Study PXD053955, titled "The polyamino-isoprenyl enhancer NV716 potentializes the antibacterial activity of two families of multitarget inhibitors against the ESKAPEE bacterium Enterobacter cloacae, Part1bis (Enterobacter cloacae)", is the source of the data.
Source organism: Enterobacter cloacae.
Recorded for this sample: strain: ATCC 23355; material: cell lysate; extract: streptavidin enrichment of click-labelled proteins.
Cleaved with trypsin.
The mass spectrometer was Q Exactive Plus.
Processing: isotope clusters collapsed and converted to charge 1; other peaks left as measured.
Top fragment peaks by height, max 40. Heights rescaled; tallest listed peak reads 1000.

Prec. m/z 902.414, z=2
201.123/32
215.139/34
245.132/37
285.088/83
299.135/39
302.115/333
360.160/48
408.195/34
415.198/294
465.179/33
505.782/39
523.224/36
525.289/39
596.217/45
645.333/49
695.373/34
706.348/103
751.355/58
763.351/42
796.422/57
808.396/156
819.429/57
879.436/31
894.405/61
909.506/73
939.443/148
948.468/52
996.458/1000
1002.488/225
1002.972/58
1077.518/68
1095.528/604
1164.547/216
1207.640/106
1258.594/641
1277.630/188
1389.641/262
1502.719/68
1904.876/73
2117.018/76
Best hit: WDLMYVGMYQNIDR 0.99
Mods: none
Monoisotopic mass: 1802.8120 Da
Explained intensity: 47%
Residues the ladder does not order: W1-D2, V6-G7, M8-Y9, Q10-R14
Assigned peaks:
1258.594 → y10
1095.528 → y9
302.115 → b2
415.198 → b3
1389.641 → y11
939.443 → y7
1502.719 → y12
1077.518 → y9-H2O
645.333 → y5
360.160 → int(DLM)
245.132 → int(LM)
523.224 → int(DLMY)
408.195 → int(LMY)